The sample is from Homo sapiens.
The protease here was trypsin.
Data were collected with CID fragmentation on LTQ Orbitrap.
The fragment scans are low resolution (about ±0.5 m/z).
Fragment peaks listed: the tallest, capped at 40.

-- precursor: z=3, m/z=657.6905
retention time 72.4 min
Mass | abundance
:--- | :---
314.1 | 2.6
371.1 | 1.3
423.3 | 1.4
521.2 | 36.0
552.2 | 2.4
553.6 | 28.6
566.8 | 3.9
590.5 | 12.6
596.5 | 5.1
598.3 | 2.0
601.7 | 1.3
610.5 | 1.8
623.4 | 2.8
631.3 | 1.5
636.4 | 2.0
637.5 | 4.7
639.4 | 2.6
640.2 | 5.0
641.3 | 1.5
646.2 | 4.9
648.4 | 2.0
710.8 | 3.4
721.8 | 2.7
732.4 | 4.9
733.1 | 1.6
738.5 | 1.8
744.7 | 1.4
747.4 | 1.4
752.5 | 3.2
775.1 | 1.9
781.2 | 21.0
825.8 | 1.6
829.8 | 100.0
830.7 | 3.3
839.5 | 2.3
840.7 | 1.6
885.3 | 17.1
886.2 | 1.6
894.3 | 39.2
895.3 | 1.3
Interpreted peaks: {"y4": 552.2, "y5": 623.4, "y6": 752.5, "y10++": 566.8, "b7": 839.5, "b10++": 553.6, "b13++": 710.8}
Potential peptides:
1) HLNLFLTPGLLEAETM[Oxidation]R 40%